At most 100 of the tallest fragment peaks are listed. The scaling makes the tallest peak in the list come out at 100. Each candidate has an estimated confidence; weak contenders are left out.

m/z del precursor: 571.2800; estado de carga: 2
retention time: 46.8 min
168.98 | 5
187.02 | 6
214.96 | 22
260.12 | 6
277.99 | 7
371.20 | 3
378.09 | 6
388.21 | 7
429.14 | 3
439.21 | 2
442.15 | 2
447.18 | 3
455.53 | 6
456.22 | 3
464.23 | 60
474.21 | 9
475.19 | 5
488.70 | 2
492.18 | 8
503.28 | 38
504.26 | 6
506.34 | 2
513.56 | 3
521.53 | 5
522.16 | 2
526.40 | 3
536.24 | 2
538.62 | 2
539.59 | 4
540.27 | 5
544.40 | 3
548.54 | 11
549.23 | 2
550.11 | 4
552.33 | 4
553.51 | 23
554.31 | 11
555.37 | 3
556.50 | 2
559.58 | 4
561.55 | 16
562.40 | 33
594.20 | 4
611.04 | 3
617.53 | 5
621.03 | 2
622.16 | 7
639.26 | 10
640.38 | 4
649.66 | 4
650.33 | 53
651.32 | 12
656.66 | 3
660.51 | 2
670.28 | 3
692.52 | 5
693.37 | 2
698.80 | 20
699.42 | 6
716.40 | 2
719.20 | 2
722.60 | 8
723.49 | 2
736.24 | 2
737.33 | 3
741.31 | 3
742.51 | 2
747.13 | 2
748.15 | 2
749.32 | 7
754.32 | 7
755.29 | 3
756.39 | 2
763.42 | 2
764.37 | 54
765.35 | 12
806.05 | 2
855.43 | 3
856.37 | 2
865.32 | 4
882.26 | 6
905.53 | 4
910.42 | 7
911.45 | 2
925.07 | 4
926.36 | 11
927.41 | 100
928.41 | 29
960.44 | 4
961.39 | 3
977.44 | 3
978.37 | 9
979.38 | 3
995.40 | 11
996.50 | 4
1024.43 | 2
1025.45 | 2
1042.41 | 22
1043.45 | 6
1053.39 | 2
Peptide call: VDYNFDQIK
Probability correct: 99%
Could also be: nothing close
Modifications: none; Formula: C52H76N12O17; Precursor mass error: +0.3 ppm; Intensity explained: 67%; Observed mass: 1140.545 Da
Interpreted peaks:
- a2+, 187.02
- b2+, 214.96
- y2+, 260.12
- y3-NH3+, 371.20
- b3+, 378.09
- y3+, 388.21
- y7++, 464.23
- b4-H2O+, 474.21
- b4+, 492.18
- y4+, 503.28
- y4+ isotope, 504.26
- precursor-H2O++, 562.40
- b5+, 639.26
- b5+ isotope, 640.38
- y5+, 650.33
- y5+ isotope, 651.32
- b6-H2O+, 736.24
- b6-NH3+, 737.33
- b6+, 754.32
- b6+ isotope, 755.29
- y6+, 764.37
- y6+ isotope, 765.35
- b7-NH3+, 865.32
- b7+, 882.26
- y7-NH3+, 910.42
- y7-NH3+ isotope, 911.45
- y7+, 927.41
- y7+ isotope, 928.41
- b8-H2O+, 977.44
- b8-NH3+, 978.37
- b8-NH3+ isotope, 979.38
- b8+, 995.40
- b8+ isotope, 996.50
- y8-H2O+, 1024.43
- y8-NH3+, 1025.45
- y8+, 1042.41
- y8+ isotope, 1043.45

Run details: Digest: trypsin. Mass spectrometer: LTQ Orbitrap Velos. Fragmentation method: CID. Fragment m/z values are accurate only to about 0.5.